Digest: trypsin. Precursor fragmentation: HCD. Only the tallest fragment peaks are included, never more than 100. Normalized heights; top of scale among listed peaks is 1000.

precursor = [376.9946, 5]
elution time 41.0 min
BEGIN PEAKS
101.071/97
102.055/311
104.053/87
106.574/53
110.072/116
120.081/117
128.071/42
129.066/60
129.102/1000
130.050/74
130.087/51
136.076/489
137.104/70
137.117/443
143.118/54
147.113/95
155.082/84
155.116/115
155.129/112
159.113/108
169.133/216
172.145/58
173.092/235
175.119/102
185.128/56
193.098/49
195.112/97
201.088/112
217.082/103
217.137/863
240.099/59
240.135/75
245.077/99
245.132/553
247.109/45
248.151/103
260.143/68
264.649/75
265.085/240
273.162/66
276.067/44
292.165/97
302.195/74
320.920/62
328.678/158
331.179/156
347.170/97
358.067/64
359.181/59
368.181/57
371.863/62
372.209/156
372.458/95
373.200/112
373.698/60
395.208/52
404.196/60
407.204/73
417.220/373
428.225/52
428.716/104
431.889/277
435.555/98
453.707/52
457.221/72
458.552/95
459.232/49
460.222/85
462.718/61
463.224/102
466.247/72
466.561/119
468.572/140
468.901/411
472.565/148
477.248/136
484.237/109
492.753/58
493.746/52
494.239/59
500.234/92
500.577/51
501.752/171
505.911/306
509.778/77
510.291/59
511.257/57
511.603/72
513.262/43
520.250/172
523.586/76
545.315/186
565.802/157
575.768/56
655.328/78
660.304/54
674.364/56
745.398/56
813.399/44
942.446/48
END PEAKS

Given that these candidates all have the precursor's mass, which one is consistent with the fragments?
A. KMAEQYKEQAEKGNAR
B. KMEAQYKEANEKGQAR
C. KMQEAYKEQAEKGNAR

Which one? A, KMAEQYKEQAEKGNAR.

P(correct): 0.99
Annotated peaks:
  175.119 y1
  417.220 y4
  545.315 y5
  273.162 y5²⁺
  674.364 y6
  745.398 y7
  373.200 y7²⁺
  501.752 y9²⁺
  565.802 y10²⁺
  431.889 y11³⁺
  260.143 b2
  331.179 b3
  460.222 b4
  264.649 y5-NH3²⁺
  328.678 y6-H2O²⁺
  428.225 y8-H2O²⁺
  428.716 y8-NH3²⁺
  492.753 y9-H2O²⁺
  660.304 b11-NH3²⁺
  101.071 Q immonium
  102.055 E immonium
  104.053 M immonium
  136.076 Y immonium